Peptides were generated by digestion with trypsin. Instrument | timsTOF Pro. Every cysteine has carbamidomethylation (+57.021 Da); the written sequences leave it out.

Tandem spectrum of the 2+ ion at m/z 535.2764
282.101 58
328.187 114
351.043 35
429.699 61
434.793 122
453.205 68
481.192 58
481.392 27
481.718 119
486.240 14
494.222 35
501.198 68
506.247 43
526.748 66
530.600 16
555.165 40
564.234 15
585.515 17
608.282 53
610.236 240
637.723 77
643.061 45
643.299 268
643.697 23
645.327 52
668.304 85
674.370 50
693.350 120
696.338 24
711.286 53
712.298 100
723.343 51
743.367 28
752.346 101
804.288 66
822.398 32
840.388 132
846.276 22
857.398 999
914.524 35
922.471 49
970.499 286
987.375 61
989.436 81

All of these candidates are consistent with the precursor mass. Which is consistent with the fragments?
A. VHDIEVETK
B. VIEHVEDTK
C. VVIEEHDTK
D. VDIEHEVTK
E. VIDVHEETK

Answer: E
Number of matched b and y ions: 3 for A, 3 for B, 2 for C, 4 for D and 7 for E.

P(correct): 99%
Fragment matches:
- b3, 328.187
- y4, 506.247
- y5, 643.299
- b6, 693.350
- b7, 822.398
- y7-17, 840.388
- y7, 857.398
- y8, 970.499